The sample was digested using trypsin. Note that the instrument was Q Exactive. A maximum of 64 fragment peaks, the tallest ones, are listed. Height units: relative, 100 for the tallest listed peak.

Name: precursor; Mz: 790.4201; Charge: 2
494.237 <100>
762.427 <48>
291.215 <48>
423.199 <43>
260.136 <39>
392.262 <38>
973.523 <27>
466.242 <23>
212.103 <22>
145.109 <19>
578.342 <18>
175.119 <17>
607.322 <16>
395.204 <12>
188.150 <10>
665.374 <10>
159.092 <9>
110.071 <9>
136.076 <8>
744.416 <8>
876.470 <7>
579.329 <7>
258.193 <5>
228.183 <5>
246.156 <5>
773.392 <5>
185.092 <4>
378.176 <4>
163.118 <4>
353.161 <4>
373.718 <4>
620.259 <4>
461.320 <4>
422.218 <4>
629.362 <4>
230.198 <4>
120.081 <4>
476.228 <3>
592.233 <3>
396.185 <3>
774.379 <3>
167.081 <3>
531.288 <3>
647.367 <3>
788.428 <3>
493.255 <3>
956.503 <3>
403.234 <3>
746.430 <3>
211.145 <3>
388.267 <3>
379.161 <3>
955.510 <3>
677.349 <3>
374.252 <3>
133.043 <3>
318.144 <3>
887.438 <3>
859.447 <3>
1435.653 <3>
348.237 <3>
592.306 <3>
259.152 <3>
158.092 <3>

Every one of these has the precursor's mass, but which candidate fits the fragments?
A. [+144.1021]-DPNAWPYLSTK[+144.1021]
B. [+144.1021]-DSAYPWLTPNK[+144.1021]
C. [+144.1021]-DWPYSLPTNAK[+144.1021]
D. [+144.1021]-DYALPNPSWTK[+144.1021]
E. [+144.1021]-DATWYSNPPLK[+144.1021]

Option: D; peptide: [+144.1021]-DYALPNPSWTK[+144.1021].

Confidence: confident, 99%
Fragment ions: b3 (494.237), y5 (762.427), y1 (291.215), b2 (423.199), b1 (260.136), y2 (392.262), y7 (973.523), a3 (466.242), int PN (212.103), cleaved tag (145.109), y3 (578.342), b4 (607.322), a2 (395.204), y4 (665.374), immonium W (159.092), immonium Y (136.076), y5-H2O (744.416), y6 (876.470), y9^2 (579.329), int PS (185.092), b3-H2O (476.228), int PNPS (396.185), int PS-H2O (167.081), y4-H2O (647.367), y7-NH3 (956.503), int LP (211.145), y7-H2O (955.510), y2-H2O (374.252), y6-NH3 (859.447)